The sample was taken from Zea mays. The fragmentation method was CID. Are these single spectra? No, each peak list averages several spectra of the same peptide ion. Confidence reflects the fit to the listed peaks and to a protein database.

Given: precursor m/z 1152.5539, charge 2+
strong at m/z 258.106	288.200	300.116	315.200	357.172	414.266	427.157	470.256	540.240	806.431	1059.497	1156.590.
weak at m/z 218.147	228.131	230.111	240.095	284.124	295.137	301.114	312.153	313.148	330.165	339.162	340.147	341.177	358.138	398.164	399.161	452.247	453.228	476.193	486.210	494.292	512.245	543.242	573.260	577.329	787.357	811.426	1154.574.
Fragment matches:
| m/z | ion |
|---|---|
| 218.147 | y2 +AK |
| 315.200 | y3 +P |
| 414.266 | y4 +V |
| 577.329 | y5 +Y |
| 811.426 | y7 +SF |
| 1059.497 | y20^2 |
| 486.210 | b5 |
| 543.242 | b6 +G |
| 787.357 | b8 +PF |
| 230.111 | int. ASA |
| 300.116 | int. PSD |
| 398.164 | int. SFY |
| 476.193 | int. PFC[+57.0215]A |
Possible peptides:
  VSPSDGPFC[+57.0215]ASAFAVSFYVPAK (prob. 90%)
Calculated monoisotopic mass: 2303.0933 Da
Order not shown by the fragments: V1-S2, P3-D5, P7-F8, C9-V15, S16-F17, A21-K22